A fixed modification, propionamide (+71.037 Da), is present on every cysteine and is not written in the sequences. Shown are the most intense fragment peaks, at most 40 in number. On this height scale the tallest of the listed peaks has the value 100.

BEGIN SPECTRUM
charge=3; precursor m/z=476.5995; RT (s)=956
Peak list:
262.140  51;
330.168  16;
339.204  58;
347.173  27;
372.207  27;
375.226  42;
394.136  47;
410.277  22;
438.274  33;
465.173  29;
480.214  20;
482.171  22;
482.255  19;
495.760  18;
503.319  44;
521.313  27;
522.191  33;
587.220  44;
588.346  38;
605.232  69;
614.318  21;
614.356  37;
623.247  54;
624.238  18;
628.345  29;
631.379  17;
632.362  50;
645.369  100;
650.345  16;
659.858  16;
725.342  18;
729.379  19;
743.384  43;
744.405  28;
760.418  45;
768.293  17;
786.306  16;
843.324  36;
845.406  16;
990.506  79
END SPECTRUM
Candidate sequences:
1. KLN[Ammonia-loss]VTEQEKIDK, probability 0.70
2. something unlisted, probability 0.30
Identified fragments: 262.140 -> y2, 330.168 -> int VTE, 339.204 -> b3, 375.226 -> y3, 410.277 -> a4, 438.274 -> b4, 495.760 -> y8^2+, 503.319 -> y4, 521.313 -> b5-H2O, 614.356 -> y5-H2O, 632.362 -> y5, 650.345 -> y11^2+, 760.418 -> y6, 990.506 -> y8

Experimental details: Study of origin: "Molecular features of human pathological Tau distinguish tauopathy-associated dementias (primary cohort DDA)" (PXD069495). The sample derives from Homo sapiens. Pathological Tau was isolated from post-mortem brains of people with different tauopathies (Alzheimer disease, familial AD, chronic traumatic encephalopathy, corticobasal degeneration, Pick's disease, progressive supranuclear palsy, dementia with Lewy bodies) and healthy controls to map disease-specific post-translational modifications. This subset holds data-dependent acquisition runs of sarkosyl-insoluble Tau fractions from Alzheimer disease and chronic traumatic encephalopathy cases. Proteolysis was carried out with trypsin. The instrument was timsTOF Pro.